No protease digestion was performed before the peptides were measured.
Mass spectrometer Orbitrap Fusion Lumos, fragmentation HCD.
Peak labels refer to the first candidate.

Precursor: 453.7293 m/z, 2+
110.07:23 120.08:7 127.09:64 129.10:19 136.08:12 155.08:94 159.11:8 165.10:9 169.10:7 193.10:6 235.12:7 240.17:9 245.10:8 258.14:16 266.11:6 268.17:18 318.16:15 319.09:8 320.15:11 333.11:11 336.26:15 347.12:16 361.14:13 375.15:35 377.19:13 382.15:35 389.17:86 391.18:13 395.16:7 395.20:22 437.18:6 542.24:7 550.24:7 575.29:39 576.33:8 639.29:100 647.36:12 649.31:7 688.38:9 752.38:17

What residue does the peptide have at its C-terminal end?
It is alanine (A).

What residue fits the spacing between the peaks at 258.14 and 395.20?
The gap equals 137.06 and corresponds to histidine (H), which has a residue mass of 137.06.

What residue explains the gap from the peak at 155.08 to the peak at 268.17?
With a residue mass of 113.08, leucine or isoleucine (L/I) matches the gap of 113.09.

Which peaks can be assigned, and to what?
110.07	immonium H
127.09	a_2
155.08	b_2
169.10	internal PA
235.12	internal HP
240.17	a_3
245.10	internal PM(+15.99)
258.14	y_3
268.17	b_3
320.15	y_6++
377.19	y_4-H2O
382.15	internal PM(+15.99)H
395.20	y_4
542.24	y_5
550.24	internal PM(+15.99)HPA
575.29	y_6-CH4SO
639.29	y_6
649.31	b_6
688.38	y_7-CH4SO
752.38	y_7

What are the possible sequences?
{"GPLPM(+15.99)HPAA": "99%"}

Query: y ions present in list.
y3, y4, y5, y6 and y7.

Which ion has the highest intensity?
The identity of the m/z 639.29 peak is y_6: the last 6 residues (PMHPAA), charge 1+.